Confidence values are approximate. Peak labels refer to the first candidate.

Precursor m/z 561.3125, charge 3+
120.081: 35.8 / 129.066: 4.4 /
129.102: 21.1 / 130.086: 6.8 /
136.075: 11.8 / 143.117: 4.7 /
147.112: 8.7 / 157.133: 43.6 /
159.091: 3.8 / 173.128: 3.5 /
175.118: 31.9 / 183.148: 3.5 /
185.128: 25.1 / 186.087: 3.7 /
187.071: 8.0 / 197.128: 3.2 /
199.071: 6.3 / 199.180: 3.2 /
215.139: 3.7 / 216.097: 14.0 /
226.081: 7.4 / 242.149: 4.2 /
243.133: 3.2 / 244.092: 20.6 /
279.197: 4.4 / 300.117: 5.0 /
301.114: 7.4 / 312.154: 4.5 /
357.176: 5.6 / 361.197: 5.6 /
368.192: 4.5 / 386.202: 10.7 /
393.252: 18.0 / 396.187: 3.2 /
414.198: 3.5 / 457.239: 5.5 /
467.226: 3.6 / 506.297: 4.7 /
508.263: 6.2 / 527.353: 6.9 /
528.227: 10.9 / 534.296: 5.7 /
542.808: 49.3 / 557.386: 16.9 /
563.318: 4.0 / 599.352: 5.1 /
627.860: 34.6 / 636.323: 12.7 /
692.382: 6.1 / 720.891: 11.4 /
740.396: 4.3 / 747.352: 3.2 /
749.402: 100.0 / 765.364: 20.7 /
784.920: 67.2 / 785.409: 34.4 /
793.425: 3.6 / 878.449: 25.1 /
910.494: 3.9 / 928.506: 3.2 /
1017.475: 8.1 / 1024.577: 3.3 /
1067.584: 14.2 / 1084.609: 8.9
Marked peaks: y1 +R (175.118), y4 +LLR (557.386), y4++ (279.197), y6++ +LD (393.252), y9 +PSD (1084.609), y9++ (542.808), y10++ +L (599.352), y11++ +G (627.860), y12++ +E (692.382), y13++ +G (720.891), y14++ +G (749.402), y15++ +A (784.920), b2 +IA (185.128), b3 +G (242.149), y9-NH3 (1067.584), y9-NH3++ (534.296), y14-H2O++ (740.396), b6-H2O (467.226), a2 (157.133), AG internal (129.066), AGG internal (186.087), GE internal (187.071), GGE-H2O internal (226.081), GGE internal (244.092), PSD internal (300.117), GGEG internal (301.114), GEGL internal (357.176), PSDLD internal (528.227)
Leading candidate: IAGGEGLPSDLDLLRR
Match probability: 99%
Mods: none | Theoretical neutral mass: 1680.9159 Da | Precursor error: -0.1 ppm | Matched intensity: 63% | Bonds covered: 10 of 15 | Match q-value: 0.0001 | Order not fixed by the main ion series: P8-D10, L11-D12, L13-R15

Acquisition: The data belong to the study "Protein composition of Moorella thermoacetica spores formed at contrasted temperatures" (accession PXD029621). Sampled organism(s): Moorella thermoacetica ATCC 39073. Experimental condition: strain: ATCC 39073; material: spores; treatment: sporulation at 55 °C; medium: meat liver agar; extract: total spore protein extract. Cleaved with trypsin. Peptides were fragmented with HCD and the spectra were recorded on Exactive Plus.